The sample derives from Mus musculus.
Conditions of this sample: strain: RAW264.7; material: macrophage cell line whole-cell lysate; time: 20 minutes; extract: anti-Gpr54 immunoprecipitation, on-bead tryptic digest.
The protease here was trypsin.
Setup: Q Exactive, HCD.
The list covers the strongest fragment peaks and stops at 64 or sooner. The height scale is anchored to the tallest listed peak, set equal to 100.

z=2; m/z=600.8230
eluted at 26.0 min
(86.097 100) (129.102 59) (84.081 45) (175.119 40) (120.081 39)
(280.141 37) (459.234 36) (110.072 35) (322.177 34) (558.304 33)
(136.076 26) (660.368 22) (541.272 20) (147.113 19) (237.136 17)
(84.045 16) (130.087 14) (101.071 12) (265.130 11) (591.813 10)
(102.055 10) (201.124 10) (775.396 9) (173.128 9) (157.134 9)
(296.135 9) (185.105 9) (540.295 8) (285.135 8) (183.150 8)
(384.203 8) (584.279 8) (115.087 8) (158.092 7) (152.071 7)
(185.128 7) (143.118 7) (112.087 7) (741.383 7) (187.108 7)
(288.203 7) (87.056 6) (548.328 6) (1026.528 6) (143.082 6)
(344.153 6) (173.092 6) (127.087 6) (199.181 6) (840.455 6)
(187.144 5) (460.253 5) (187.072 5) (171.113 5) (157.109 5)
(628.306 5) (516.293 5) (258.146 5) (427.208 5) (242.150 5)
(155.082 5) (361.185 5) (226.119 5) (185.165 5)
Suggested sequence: (+27.99)-RQLDSIVGER (0.65)
Annotation:
m/z 86.097: imm(L/I)
m/z 175.119: y1
m/z 322.177: y6-NH3(2+)
m/z 660.368: y6
m/z 541.272: b4
m/z 84.045: imm(E-H2O)
m/z 101.071: imm(Q)
m/z 591.813: p-H2O(2+)
m/z 102.055: imm(E)
m/z 775.396: y7
m/z 296.135: b2-NH3
m/z 185.105: b1
m/z 158.092: y1-NH3
m/z 112.087: imm(R-NH3)
m/z 741.383: b6
m/z 1026.528: b9
m/z 344.153: y3-NH3
m/z 840.455: b7
m/z 460.253: y4
m/z 157.109: a1
m/z 628.306: b5
m/z 361.185: y3